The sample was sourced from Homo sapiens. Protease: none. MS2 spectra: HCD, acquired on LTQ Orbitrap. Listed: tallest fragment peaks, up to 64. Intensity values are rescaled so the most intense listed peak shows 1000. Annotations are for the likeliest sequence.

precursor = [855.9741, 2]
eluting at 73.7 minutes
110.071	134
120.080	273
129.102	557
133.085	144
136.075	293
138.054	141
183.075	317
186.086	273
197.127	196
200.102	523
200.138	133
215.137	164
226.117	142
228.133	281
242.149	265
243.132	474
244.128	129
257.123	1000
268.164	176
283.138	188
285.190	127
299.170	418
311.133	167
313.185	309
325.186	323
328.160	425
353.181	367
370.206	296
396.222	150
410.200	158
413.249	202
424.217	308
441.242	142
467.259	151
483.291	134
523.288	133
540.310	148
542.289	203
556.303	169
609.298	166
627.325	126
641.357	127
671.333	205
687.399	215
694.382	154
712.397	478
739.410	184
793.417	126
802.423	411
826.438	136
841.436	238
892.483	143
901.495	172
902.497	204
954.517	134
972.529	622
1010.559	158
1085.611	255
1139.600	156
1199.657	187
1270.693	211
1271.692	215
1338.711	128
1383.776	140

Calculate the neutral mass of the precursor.
1709.934 Da. Working: subtract the proton mass 1.00728 from the m/z, then multiply by 2.

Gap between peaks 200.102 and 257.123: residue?
Measured gap 57.021 versus residue mass 57.021: a match to glycine (G).

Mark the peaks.
183.075 = b2-NH3; 186.086 = int. QG; 200.102 = b2; 200.138 = int. KA; 228.133 = int. NI; 242.149 = int. GAL; 243.132 = y2-H2O; 244.128 = int. DK; 257.123 = b3; 299.170 = int. LAN; 311.133 = b4-NH3; 313.185 = int. GALA; 328.160 = b4; 370.206 = int. QGAL; 413.249 = a5; 424.217 = b5-NH3; 441.242 = b5; 609.298 = b7-NH3; 687.399 = y6; 739.410 = b8; 793.417 = b9-NH3; 802.423 = y7; 892.483 = b10-NH3; 901.495 = y8; 954.517 = y9-H2O; 972.529 = y9; 1085.611 = y10; 1199.657 = y11; 1270.693 = y12; 1271.692 = y12 isotope; 1383.776 = y13

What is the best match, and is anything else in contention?
AQGALANIAVDKANLEI
Posterior probability: 99%